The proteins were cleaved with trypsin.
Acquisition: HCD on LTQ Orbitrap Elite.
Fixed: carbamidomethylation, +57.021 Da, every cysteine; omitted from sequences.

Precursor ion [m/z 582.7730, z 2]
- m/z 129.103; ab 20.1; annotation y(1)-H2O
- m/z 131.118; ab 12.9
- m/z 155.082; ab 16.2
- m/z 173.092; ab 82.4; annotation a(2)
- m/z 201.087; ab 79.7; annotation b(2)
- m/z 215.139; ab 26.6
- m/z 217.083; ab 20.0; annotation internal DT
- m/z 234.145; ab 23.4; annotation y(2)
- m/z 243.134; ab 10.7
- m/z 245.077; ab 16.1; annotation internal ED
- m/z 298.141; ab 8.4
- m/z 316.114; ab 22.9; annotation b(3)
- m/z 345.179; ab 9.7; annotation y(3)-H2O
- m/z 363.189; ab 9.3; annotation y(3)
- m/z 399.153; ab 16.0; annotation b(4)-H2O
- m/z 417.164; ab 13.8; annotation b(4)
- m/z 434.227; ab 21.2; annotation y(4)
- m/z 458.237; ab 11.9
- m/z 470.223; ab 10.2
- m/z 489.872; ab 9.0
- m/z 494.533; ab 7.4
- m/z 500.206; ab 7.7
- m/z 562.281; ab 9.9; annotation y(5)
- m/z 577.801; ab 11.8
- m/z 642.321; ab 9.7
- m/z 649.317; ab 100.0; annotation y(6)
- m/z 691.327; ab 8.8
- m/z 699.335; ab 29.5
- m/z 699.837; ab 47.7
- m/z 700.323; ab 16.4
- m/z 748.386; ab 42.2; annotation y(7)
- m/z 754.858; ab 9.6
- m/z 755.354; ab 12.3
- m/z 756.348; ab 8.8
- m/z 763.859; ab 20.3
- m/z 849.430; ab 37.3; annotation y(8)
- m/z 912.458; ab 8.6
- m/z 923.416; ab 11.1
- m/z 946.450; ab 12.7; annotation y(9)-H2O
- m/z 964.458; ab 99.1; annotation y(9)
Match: AEDTVSQAESK
ID confidence: 0.99
PTMs: none | Formula: C46H77N13O22 | Monoisotopic mass: 1163.5306 Da | Share of listed intensity explained: 67% | Bonds covered: 8 of 10 | Observed mass: 1163.531 Da | Residues whose order the peaks leave open: A1-E2, S10-K11